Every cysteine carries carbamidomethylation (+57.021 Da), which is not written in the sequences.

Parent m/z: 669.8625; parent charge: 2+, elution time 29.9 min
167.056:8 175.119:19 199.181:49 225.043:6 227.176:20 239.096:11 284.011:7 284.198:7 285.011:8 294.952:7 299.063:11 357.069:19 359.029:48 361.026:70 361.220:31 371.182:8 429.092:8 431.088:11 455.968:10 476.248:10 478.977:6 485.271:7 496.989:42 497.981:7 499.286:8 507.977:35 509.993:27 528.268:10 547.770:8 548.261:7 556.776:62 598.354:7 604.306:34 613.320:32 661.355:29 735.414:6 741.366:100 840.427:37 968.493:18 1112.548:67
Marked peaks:
175.119 y1 +R
361.220 y3 +SV
476.248 y4 +D
604.306 y5 +Q
741.366 y6 +H
371.182 y6++
840.427 y7 +V
968.493 y8 +Q
528.268 y9++ +S
1112.548 y10 +G
556.776 y10++
613.320 y11++ +L
227.176 b2 +LL
284.198 b3 +G
499.286 b5 +SQ
598.354 b6 +V
735.414 b7 +H
547.770 y10-H2O++
548.261 y10-NH3++
199.181 a2
661.355 precursor-NH3++
Proposed peptides:
1) LLGSQVHQDSVR, 99%
Mods: none; Precursor error: +3.9 ppm; Protein: Transmembrane protein 44 (TMEM44, Q2T9K0); Measured neutral mass: 1337.710 Da

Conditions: Organism: Homo sapiens. How were the ions fragmented? By HCD.